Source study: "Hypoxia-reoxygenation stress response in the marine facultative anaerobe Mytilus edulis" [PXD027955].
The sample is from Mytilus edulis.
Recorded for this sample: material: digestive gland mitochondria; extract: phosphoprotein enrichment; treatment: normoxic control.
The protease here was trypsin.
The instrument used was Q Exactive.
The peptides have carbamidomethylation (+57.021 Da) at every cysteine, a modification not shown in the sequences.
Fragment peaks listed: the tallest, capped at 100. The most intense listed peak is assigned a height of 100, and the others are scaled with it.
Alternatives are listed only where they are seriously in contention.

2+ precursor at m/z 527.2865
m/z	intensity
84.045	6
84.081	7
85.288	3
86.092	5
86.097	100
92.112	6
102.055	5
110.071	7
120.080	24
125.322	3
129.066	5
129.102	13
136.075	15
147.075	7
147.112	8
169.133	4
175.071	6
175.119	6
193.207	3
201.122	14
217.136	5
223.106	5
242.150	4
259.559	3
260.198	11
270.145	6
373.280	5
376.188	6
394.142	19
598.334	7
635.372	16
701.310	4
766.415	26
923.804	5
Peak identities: y1 147.112, y2 260.198, y3 373.280, y5 635.372, y6 766.415, b2 175.071, y1-H2O 129.102, b3-H2O 270.145, a2 147.075, int. SI 201.122, int. FDL 376.188, int. MFD 394.142, imm K-NH3 84.081, imm L/I 86.097, imm F 120.080
Rank 1: SSIMFDLLK - 99%
Modifications: none
Molecular formula: C48H80N10O14S
Calculated mass: 1052.5576 Da
Mass error: +0.8 ppm
Share of listed intensity explained: 73%
Bonds covered: 6 of 8
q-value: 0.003
Source protein: Methyltransferase FkbM domain-containing protein (MEDL_57138, A0A8S3URS7)
Position in protein: 122-130
Protein's organism: Mytilus edulis